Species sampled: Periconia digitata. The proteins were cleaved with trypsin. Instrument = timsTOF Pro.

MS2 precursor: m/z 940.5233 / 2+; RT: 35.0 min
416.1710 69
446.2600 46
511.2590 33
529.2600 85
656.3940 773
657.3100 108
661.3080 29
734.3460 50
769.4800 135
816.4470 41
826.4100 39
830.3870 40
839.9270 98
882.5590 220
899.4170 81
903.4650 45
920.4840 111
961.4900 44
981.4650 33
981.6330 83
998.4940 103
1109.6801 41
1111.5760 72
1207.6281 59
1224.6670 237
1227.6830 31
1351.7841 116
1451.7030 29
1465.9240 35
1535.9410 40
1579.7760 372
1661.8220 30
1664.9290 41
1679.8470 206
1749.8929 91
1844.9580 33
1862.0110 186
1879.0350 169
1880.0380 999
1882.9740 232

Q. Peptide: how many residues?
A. It contains 17 residues.

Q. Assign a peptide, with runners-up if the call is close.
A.
#1 TNEALQNQVLIPIAEVK (very high)

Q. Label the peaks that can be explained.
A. y4 = 446.2600 | y6 = 656.3940 | y7 = 769.4800 | y8 = 882.5590 | y9 = 981.6330 | y10 = 1109.6801 | y12 = 1351.7841 | y14 = 1535.9410 | y15 = 1664.9290 | b4 = 416.1710 | b5 = 529.2600 | b6 = 657.3100 | b8 = 899.4170 | b9 = 998.4940 | b10 = 1111.5760 | b11 = 1224.6670 | b5-H2O = 511.2590 | b9-NH3 = 981.4650 | b11-NH3 = 1207.6281 | parent = 1880.0380

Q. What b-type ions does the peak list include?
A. b4, b5, b6, b8, b9, b10 and b11.

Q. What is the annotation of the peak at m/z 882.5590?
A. The m/z 882.5590 peak is y8, meaning the last 8 residues (LIPIAEVK), charge 1+.

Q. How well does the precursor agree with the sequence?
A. Calc. m/z 940.5280, error -5.0 ppm.